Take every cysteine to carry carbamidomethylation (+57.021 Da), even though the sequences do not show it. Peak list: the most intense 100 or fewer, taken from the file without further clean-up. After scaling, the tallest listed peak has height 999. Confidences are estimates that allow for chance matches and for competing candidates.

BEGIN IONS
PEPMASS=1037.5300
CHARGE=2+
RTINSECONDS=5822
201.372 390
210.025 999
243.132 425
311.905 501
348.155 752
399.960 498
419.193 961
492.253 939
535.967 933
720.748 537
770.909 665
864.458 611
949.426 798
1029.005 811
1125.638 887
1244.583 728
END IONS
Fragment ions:
348.155	b3 +[Acetyl]-SAF
419.193	b4 +A
949.426	b9
1029.005	precursor-NH3++
Possible sequences:
- [Acetyl]-SAFADSTNIIAHDKETIAK (prob. 60%)
- something unlisted (prob. 40%)

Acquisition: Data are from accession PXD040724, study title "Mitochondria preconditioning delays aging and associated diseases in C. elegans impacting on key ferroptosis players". Sample organism: Caenorhabditis elegans. Recorded for this sample: material: whole worms; extract: tryptic digest of worm lysate. Digestion: trypsin. The instrument used was Q Exactive.